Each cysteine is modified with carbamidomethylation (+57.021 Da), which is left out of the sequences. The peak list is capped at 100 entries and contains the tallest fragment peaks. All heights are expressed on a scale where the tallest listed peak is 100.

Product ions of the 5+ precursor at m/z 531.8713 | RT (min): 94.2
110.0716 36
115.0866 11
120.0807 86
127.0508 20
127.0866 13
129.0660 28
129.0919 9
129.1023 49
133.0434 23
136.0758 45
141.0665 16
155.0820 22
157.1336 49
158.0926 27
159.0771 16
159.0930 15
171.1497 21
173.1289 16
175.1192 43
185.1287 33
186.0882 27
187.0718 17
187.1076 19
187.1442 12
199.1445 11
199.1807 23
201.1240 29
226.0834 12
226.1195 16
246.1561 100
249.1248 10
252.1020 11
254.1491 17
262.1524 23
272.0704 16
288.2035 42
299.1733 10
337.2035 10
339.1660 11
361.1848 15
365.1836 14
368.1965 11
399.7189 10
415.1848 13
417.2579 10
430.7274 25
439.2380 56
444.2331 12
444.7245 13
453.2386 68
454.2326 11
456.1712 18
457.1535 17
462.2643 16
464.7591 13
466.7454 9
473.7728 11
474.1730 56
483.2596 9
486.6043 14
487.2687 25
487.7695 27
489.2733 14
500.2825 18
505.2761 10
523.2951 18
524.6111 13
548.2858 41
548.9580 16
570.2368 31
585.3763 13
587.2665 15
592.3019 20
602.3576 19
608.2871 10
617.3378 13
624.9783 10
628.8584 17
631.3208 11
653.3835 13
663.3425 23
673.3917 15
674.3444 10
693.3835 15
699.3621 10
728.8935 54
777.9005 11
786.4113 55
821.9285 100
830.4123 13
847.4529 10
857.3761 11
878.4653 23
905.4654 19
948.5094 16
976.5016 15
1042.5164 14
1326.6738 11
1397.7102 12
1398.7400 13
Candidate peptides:
  QCANLQNAIADAEQRGELALKDAR	confident
Explained intensity: 35%; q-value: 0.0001; Protein: Keratin, type II cytoskeletal 5 (KRT5, P13647); Location: 406-429; Residues whose order the peaks leave open: Q1-N4, Q6-A8, Q14-L18
Peaks accounted for: 133.0434 (immonium C(cam)) | 158.0926 (y1-NH3) | 175.1192 (y1) | 246.1561 (y2) | 272.0704 (b2-NH3) | 299.1733 (int. ANL) | 337.2035 (y6++) | 361.1848 (y3) | 456.1712 (b4-H2O) | 457.1535 (b4-NH3) | 474.1730 (b4) | 489.2733 (y4) | 524.6111 (y14+++) | 548.2858 (y15+++) | 570.2368 (b5-NH3) | 587.2665 (b5) | 602.3576 (y5) | 628.8584 (y11++) | 673.3917 (y6) | 693.3835 (y12++) | 728.8935 (y13++) | 777.9005 (y14-NH3++) | 786.4113 (y14++) | 821.9285 (y15++) | 878.4653 (y16++) | 905.4654 (y17-NH3++)

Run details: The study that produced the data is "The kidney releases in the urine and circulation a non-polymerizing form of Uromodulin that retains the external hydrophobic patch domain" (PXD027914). organism=Homo sapiens. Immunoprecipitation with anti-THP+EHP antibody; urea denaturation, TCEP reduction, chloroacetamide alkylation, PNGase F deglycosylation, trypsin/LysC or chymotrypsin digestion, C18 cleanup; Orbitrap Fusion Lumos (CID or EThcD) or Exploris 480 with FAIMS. Conditions of this sample: material: urine; method: Orbitrap Exploris 480, FAIMS 3 compensation voltages, 180 min gradient. Digested with trypsin. Precursor fragmentation: HCD.